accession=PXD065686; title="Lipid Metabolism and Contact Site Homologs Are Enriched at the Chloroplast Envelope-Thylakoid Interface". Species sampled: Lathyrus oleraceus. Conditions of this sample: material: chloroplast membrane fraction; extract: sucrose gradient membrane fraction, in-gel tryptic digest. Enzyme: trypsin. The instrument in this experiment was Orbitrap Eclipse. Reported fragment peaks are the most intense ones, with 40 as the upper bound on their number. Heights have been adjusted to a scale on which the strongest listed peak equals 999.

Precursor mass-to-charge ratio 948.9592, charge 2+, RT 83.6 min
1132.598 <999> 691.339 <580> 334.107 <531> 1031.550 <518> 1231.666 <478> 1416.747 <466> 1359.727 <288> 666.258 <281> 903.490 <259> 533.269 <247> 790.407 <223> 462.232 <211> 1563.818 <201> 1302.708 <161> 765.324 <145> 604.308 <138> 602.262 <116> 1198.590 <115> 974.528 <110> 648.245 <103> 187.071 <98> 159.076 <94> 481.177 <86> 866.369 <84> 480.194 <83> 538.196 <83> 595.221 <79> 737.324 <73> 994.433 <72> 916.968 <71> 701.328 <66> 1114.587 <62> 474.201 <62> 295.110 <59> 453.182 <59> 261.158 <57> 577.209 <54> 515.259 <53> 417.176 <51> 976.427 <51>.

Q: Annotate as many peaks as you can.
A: y2 +NK = 261.158, y4 +SN = 462.232, y5 +A = 533.269, y6 +A = 604.308, y7 +S = 691.339, y8 +V = 790.407, y9 +L = 903.490, y10 +A = 974.528, y11 +G = 1031.550, y12 +T = 1132.598, y13 +V = 1231.666, y14 +A = 1302.708, y15 +G = 1359.727, y16 +G = 1416.747, y17 +F = 1563.818, b2 +N(deam)A = 187.071, b3 +M(ox) = 334.107, b4 +F = 481.177, b5 +G = 538.196, b6 +G = 595.221, b7 +A = 666.258, b8 +V = 765.324, b9 +T = 866.369, b11 +GA = 994.433, y5-H2O = 515.259, y12-H2O = 1114.587, b4-CH4SO = 417.176, b5-CH4SO = 474.201, b6-H2O = 577.209, b7-CH4SO = 602.262, b7-H2O = 648.245, b8-CH4SO = 701.328, b11-H2O = 976.427, a2 = 159.076, a4 = 453.182, precursor-CH4SO++ = 916.968, M(ox)F internal = 295.110

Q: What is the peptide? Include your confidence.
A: N(deam)AM(ox)FGGAVTGALVSAASNNK, secure

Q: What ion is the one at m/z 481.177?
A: m/z 481.177 = b4; the first 4 residues (NAMF), charge 1+.

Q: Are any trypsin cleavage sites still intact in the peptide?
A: No missed cleavages.